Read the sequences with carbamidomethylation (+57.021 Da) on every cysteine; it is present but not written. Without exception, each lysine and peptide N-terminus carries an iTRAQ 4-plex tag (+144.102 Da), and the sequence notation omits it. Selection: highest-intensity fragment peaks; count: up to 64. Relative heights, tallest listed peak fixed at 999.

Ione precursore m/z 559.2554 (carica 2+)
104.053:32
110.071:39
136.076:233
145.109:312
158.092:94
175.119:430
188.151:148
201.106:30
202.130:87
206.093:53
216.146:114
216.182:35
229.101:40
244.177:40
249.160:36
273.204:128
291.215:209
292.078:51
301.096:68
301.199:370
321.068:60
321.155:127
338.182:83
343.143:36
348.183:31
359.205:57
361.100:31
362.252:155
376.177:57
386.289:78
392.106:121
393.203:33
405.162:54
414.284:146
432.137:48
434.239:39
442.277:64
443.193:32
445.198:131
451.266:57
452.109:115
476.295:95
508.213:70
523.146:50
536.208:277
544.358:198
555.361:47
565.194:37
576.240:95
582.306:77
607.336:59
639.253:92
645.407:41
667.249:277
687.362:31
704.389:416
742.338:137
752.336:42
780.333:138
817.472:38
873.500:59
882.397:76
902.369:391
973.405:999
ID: ACCMLYR [very high]
Molecular formula: C43[13C]3H76N13[15N]O12S3
Matched intensity: 44%
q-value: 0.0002
Observed mass: 1116.496 Da
Annotated peaks: 104.05 [imm M] | 136.08 [imm Y] | 145.11 [whole tag] | 158.09 [y_1-NH3] | 175.12 [y_1] | 188.15 [a_1] | 216.15 [b_1] | 321.16 [y_2-NH3] | 338.18 [y_2] | 348.18 [a_2] | 376.18 [b_2] | 405.16 [internal CML] | 434.24 [y_3-NH3] | 451.27 [y_3] | 452.11 [internal CCM] | 508.21 [a_3] | 536.21 [b_3] | 565.19 [internal CCML] | 582.31 [y_4] | 639.25 [a_4] | 667.25 [b_4] | 742.34 [y_5] | 752.34 [a_5] | 780.33 [b_5] | 902.37 [y_6]

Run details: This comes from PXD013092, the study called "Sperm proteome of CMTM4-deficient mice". Sample: Mus musculus. Experimental condition: material: sperm; itraq mix: Cmtm4 knockout and wild type. Cleaved with trypsin. Instrument: Q Exactive.